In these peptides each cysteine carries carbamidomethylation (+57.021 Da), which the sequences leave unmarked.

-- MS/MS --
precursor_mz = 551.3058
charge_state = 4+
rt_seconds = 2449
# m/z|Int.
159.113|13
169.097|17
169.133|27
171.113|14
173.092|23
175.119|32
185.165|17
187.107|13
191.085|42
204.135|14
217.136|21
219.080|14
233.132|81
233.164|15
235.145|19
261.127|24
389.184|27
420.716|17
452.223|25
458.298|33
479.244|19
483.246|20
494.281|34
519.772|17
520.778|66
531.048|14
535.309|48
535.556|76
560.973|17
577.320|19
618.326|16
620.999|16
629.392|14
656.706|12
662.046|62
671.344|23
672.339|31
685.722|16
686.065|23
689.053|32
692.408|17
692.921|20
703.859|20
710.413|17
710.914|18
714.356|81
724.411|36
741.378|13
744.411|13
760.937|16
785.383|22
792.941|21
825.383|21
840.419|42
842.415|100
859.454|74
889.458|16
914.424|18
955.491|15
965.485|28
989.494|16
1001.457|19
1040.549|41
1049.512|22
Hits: {"M[Oxidation]APRPTQLLRPAVHCPTIK": "good, 90%"}
Modified residues: oxidation on M1
Molecular formula: C96H164N30O25S2
Theoretical neutral mass: 2201.1925 Da
Precursor error: +0.7 ppm
Intensity explained: 14%
Bonds covered: 5 of 18
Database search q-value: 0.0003
Protein's organism: Ectocarpus siliculosus
Order taken from the database: P3-V13, P16-K19
Fragment assignments: 458.298 is y4, 618.326 is y5, 662.046 is y17^3+, 685.722 is y18^3+, 219.080 is b2, 724.411 is b13^2+, 792.941 is b14^2+, 191.085 is a2
Probable co-eluting peptide: M[Oxidation]LQYVNYR (2+), giving 175.119 is y1, 261.127 is b2, 389.184 is b3, 452.223 is y3, 714.356 is y5, 842.415 is y6, 955.491 is y7

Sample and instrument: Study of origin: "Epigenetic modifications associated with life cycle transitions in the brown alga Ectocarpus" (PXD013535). The material is from Ectocarpus siliculosus. Sample conditions: strain: Ec32; material: histones from isolated nuclei; extract: acid-extracted histones, SDS-PAGE gel band, protease digest. Proteolysis: trypsin. Fragment spectra were generated by HCD and measured on Q Exactive HF-X.